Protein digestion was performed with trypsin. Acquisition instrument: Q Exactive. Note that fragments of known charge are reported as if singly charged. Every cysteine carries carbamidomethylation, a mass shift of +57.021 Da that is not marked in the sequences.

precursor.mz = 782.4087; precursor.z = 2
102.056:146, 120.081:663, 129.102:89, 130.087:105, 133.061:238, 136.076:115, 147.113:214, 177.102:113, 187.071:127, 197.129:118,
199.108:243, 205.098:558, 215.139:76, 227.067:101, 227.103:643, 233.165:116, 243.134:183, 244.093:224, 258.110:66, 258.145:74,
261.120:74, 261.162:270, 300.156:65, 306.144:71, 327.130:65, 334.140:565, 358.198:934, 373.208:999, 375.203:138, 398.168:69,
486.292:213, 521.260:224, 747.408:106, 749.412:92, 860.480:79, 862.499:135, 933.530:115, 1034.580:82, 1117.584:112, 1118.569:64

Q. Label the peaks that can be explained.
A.
ion	m/z
y1 +K	147.11
y3 +PE	373.21
y4 +L	486.29
y6 +NF	747.41
y7 +I	860.48
y9 +EQ	1117.58
b2 +FG	205.10
b3 +E	334.14
y1-H2O	129.10
y1-NH3	130.09
y2-H2O	258.15
a2	177.10
a3	306.14
internal GE	187.07
internal PE-CO	199.11
internal EI-CO	215.14
internal PE	227.10
internal FL-CO	233.17
internal EI	243.13
internal EQ	258.11
internal FL	261.16
internal GEI	300.16
internal INF	375.20
Imm-E	102.06
Imm-F	120.08

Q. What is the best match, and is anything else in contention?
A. FGEIEQINFLPEK (high)

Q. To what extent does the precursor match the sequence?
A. Theory gives m/z 782.4063; the error is then +3.1 ppm.